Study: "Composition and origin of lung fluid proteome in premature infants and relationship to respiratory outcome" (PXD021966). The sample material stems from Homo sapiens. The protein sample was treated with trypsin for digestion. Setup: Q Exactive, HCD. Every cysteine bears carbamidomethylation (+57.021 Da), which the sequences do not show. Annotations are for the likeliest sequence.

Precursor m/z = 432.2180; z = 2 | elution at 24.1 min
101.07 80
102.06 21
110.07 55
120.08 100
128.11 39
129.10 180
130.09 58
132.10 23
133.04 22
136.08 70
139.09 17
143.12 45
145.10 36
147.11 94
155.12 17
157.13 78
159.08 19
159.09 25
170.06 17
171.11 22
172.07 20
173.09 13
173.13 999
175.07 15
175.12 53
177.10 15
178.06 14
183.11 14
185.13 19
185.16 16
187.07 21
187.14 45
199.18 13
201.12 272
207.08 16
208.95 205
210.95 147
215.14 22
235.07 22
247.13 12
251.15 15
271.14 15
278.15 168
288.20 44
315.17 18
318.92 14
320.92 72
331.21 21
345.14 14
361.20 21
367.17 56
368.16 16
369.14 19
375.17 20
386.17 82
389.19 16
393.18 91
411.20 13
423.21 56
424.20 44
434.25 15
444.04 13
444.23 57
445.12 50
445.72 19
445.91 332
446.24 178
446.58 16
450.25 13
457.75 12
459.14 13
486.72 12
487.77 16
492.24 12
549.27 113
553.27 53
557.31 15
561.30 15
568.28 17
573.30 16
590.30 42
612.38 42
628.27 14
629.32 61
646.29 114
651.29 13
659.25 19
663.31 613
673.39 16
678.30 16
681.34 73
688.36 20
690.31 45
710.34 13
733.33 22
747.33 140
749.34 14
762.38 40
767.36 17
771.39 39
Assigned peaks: 147.11 (y1) | 278.15 (y2) | 393.18 (y3) | 492.24 (y4) | 549.27 (y5) | 663.31 (y6) | 762.38 (y7) | 201.12 (b2) | 315.17 (b3) | 129.10 (y1-H2O) | 130.09 (y1-NH3) | 375.17 (y3-H2O) | 646.29 (y6-NH3) | 183.11 (b2-H2O) | 173.13 (a2) | 423.21 (p-H2O++) | 172.07 (int. NG) | 271.14 (int. VNG) | 386.17 (int. NGVD)
Putative peptide: TVNGVDMK
Estimated probability: 99%
Modifications: none | Theoretical neutral mass: 862.4219 Da | Precursor error: -0.5 ppm | Backbone bonds with an ion: 7 of 7 | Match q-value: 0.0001 | Source protein: IgGFc-binding protein (FCGBP, Q9Y6R7) | Species: Homo sapiens | Neutral mass: 862.421 Da | Stretches of unproven order: none